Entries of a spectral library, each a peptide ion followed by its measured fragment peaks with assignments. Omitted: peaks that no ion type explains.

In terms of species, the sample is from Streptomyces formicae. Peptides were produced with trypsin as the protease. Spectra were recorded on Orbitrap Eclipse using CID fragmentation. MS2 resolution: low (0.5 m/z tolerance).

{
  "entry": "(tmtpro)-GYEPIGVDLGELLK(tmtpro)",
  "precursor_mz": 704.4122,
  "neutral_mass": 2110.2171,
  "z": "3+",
  "peakList": {"451.3": [100, "y1"], "564.4": [57, "y2"], "565.4": [8, "y2 isotope"], "568.3": [4, "b8++"], "624.7": [15, "b9++ or y9++"], "653.3": [8, "b10++"], "654.3": [8, "b3"], "677.5": [12, "y3"], "678.5": [4, "y3 isotope"], "717.9": [30, "b11++"], "774.4": [97, "b12++"], "806.4": [3, "y4"], "830.9": [94, "b13++"], "863.5": [5, "y5"], "864.6": [7, "b5"], "865.4": [2, "b5 isotope"], "921.5": [2, "b6"], "1020.6": [18, "b7"], "1021.5": [6, "b7 isotope"], "1135.6": [4, "b8"], "1248.7": [4, "b9"]}
}
Estimated confidence: very high

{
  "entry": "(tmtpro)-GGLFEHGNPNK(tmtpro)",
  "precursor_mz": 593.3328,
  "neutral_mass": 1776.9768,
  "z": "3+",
  "peakList": {"451.3": [17, "y1"], "452.3": [4, "y1 isotope"], "473.3": [24, "b6++ or y10+++"], "485.8": [11, "y6++"], "501.8": [19, "b7++"], "558.8": [100, "b8++"], "587.7": [26, "prec-H2O+++"], "607.4": [6, "b9++"], "644.4": [6, "y3-H2O"], "662.4": [80, "y3"], "663.5": [37, "y3 isotope"], "776.4": [8, "y4"], "808.4": [17, "b5"], "833.5": [13, "y5"], "945.4": [4, "b6"]}
}
Estimated confidence: very high

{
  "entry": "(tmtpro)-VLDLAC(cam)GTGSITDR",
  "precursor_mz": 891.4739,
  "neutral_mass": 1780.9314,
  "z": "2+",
  "peakList": {"376.2": [12, "a1"], "404.2": [23, "b1"], "517.4": [14, "b2"], "632.4": [77, "b3"], "648.3": [8, "y6"], "745.5": [16, "b4"], "806.3": [10, "y8"], "816.5": [27, "b5"], "817.4": [8, "b5 isotope"], "882.4": [26, "prec-H2O++"], "966.4": [12, "y9"], "976.5": [11, "b6"], "1037.5": [20, "y10"], "1106.6": [14, "a8"], "1116.6": [7, "b8-H2O"], "1132.5": [6, "y11-H2O"], "1134.5": [7, "b8"], "1150.5": [100, "y11"], "1265.5": [30, "y12"], "1278.5": [8, "b10"], "1373.7": [9, "b11-H2O"], "1378.6": [75, "y13"], "1379.6": [9, "y13 isotope"], "1607.8": [61, "b13"], "1608.8": [11, "b13 isotope"]}
}
Estimated confidence: very high

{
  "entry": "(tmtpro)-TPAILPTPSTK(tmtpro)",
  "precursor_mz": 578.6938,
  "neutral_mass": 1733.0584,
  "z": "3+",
  "peakList": {"368.7": [46, "y4++"], "400.8": [12, "b5++"], "449.8": [9, "b6++"], "451.3": [29, "y1"], "467.8": [87, "y6++"], "499.7": [19, "b7++"], "534.3": [11, "y2-H2O"], "552.6": [10, "y2"], "639.3": [4, "y3"], "687.4": [15, "b4"], "736.5": [20, "y4"], "800.5": [100, "b5"], "934.5": [7, "y6"], "998.6": [17, "b7"]}
}
Estimated confidence: very high

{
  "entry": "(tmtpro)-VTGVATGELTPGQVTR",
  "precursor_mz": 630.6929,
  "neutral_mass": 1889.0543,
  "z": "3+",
  "peakList": {"276.1": [3, "y2"], "329.2": [5, "y6++"], "375.2": [3, "y3"], "379.7": [4, "y7++"], "404.2": [3, "b1"], "417.2": [9, "b6++"], "436.7": [13, "y8++"], "510.3": [28, "b8++"], "560.3": [8, "y5"], "566.9": [65, "b9++"], "617.4": [100, "b10++"], "657.3": [86, "y6"], "658.3": [18, "y6 isotope"], "661.4": [6, "b4"], "732.4": [9, "b5"], "758.4": [39, "y7"], "759.4": [11, "y7 isotope"], "808.0": [7, "b14++"], "833.5": [6, "b6"], "853.5": [3, "y8-H2O"], "854.5": [2, "y8-H2O isotope"], "871.5": [9, "y8"], "872.4": [2, "y8 isotope"], "1000.5": [2, "y9"], "1132.6": [3, "b9"], "1233.7": [6, "b10"], "1234.6": [3, "b10 isotope"]}
}
Estimated confidence: very high